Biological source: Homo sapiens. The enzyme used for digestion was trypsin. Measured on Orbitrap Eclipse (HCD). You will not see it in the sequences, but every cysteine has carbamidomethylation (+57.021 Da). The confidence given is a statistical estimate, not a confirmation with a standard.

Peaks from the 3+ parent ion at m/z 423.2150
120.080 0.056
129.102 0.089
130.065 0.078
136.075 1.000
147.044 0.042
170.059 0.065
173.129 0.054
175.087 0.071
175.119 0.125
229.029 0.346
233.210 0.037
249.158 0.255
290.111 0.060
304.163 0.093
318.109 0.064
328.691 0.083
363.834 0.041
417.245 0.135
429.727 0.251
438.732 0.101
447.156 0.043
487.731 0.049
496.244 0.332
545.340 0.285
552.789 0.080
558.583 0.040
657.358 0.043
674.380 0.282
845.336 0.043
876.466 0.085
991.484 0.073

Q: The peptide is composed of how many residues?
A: Length: 9 residues.

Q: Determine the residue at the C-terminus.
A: R, arginine.

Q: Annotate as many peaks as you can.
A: 136.075 = imm. Y | 175.119 = y1+ | 249.158 = a2+ | 290.111 = int DW(ox)-CO | 304.163 = y2+ | 318.109 = int DW(ox) | 328.691 = y5-H2O++ | 417.245 = y3+ | 429.727 = y6-H2O++ | 438.732 = y6++ | 487.731 = y7-NH3++ | 496.244 = y7++ | 545.340 = y4+ | 552.789 = y8++ | 657.358 = y5-NH3+ | 674.380 = y5+ | 876.466 = y6+ | 991.484 = y7+

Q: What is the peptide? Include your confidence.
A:
1. YIDW(ox)EKLER | 90%

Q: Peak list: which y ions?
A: y1, y2, y3, y4, y5, y6, y7 and y8.